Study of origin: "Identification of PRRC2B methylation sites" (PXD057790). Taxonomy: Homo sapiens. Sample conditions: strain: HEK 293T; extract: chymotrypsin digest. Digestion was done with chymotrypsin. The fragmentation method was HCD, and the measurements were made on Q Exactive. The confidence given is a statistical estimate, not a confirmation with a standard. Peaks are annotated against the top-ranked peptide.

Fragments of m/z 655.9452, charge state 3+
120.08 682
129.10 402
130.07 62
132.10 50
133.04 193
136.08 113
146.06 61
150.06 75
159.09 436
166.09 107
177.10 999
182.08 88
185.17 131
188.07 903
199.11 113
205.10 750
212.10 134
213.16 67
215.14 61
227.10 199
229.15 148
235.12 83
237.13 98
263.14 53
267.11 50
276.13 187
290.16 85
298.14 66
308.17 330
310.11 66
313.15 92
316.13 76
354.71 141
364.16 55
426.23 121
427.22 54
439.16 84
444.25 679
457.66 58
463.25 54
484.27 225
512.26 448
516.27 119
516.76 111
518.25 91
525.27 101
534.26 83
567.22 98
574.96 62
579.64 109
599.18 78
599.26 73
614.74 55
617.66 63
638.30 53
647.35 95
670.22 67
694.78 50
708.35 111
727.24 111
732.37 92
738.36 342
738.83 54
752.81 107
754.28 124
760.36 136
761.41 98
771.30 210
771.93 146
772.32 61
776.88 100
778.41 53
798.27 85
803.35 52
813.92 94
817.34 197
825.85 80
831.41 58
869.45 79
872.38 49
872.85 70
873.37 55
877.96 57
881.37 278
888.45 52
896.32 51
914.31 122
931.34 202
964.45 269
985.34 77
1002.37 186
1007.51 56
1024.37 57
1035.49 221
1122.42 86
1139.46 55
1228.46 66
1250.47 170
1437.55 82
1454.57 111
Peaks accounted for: 120.08 = immonium F; 133.04 = immonium C(cam); 159.09 = immonium W; 177.10 = a2; 199.11 = int. PE-28; 205.10 = b2; 227.10 = int. PE; 235.12 = int. HP; 237.13 = int. VH; 267.11 = int. HE; 276.13 = b3; 298.14 = int. PEA; 308.17 = int. AVH; 310.11 = int. GDH; 316.13 = y2-17; 364.16 = int. HPE; 439.16 = int. GDHE; 457.66 = y7-17(2+); 484.27 = a5; 512.26 = b5; 518.25 = b10(2+); 599.26 = y4; 614.74 = y10(2+); 738.36 = b7; 752.81 = b14(2+); 754.28 = y6-17; 771.30 = y6; 817.34 = b15(2+); 872.85 = b16-17(2+); 881.37 = b16(2+); 914.31 = y7-17; 931.34 = y7; 964.45 = b9; 985.34 = y8-17; 1002.37 = y8; 1035.49 = b10; 1228.46 = y10; 1437.55 = y12-17; 1454.57 = y12
Peptide call: GFAVHPEPEAC(cam)GDHEQW (confidence 99%)
Formula: C86H116N24O28S
Calculated monoisotopic mass: 1964.8112 Da
Precursor error: +1.3 ppm
Bonds covered: 11 of 16
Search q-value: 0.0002
Protein match: p21-activated protein kinase-interacting protein 1 (PAK1IP1, Q9NWT1)
Position in protein: 14-30
Organism: Homo sapiens
Neutral mass: 1964.814 Da